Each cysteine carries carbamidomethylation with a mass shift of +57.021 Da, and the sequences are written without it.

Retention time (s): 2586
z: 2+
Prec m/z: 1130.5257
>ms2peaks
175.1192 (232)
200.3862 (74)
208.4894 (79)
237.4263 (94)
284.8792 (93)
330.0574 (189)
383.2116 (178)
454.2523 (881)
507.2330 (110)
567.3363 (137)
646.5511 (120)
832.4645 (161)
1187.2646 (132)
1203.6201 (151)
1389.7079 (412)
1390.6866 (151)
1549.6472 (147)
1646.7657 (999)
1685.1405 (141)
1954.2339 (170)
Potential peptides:
#1 VDLDGNPCGELEEQHIAHAR | 0.90
Elemental formula: C93H146N30O34S
Error: +1.3 ppm
Intensity explained: 68%
Bond coverage: 8 of 19
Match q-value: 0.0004
Observed mass: 2259.037 Da
Peak annotations:
m/z 175.1192: y(1)+
m/z 383.2116: y(3)+
m/z 454.2523: y(4)+
m/z 567.3363: y(5)+
m/z 832.4645: y(7)+
m/z 1203.6201: y(10)+
m/z 1389.7079: y(12)+
m/z 1646.7657: y(14)+

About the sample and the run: Runs appear to be phosphoproteomic analyses (HAMMOC phosphopeptide enrichment) of Klebsiella pneumoniae and a magA-related sample. Proteins were digested with trypsin.